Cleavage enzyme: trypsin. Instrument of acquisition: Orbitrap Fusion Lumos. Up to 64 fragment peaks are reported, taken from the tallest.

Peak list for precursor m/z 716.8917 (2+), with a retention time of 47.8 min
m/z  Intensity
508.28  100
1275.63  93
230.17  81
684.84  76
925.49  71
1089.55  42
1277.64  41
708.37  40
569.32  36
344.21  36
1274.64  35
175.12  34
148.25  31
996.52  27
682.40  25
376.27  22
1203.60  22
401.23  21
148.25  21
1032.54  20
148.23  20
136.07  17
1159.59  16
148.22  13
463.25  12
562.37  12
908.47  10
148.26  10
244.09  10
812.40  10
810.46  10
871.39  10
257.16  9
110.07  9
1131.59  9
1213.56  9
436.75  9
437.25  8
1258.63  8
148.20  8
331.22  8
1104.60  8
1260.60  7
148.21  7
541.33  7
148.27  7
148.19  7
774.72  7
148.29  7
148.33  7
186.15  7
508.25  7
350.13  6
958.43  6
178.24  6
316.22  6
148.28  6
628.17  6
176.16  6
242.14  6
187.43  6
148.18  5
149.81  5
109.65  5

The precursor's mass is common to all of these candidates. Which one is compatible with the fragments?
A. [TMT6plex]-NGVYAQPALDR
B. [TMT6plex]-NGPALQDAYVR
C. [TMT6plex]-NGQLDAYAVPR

Candidate B: [TMT6plex]-NGPALQDAYVR.

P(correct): 99%
Assignments: 136.07 (imm Y), 175.12 (y1), 230.17 (intact tag), 244.09 (internal QD), 257.16 (y2-NH3), 316.22 (a1), 344.21 (b1), 350.13 (internal DAY), 401.23 (b2), 437.25 (y3), 508.28 (y4), 541.33 (a4), 569.32 (b4), 682.40 (b5), 708.37 (precursor-NH3++), 810.46 (b6), 908.47 (b7-NH3), 925.49 (b7), 996.52 (b8), 1032.54 (y9), 1089.55 (y10), 1131.59 (a9), 1159.59 (b9)